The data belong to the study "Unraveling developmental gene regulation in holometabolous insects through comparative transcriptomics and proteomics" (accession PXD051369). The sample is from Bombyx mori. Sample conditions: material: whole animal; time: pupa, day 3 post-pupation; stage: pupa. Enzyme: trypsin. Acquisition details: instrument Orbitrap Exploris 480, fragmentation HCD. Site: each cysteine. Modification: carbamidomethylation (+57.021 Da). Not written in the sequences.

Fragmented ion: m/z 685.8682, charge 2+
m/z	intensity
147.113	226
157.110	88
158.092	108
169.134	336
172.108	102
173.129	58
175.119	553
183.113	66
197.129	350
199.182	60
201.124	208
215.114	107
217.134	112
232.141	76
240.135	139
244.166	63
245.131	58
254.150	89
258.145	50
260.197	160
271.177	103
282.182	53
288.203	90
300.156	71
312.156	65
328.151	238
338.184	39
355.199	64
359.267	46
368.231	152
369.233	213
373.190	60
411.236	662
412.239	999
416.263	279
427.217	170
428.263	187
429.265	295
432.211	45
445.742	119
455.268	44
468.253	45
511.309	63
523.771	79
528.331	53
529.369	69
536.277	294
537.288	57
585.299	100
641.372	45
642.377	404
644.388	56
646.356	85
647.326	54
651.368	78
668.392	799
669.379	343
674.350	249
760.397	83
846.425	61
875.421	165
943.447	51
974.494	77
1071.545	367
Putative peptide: ISVPVDLNDRDK
Estimated probability: 90%
Mods: none | Calculated mass: 1369.7201 Da | Matched intensity: 15% | Backbone bonds with an ion: 6 of 11 | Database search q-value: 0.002 | Protein match: T-complex protein 1 subunit gamma (101744569, A0A8R1WM51) | Location: 141-152 | Protein's organism: Bombyx mori | Order not fixed by the main ion series: I1-S2, L7-D11
Marked peaks:
* 1071.545 = y9
* 536.277 = y9²⁺
* 147.113 = y1
* 201.124 = b2
* 875.421 = y7
* 760.397 = y6
* 974.494 = y8
* 183.113 = b2-H2O
* 173.129 = a2
* 282.182 = b3-H2O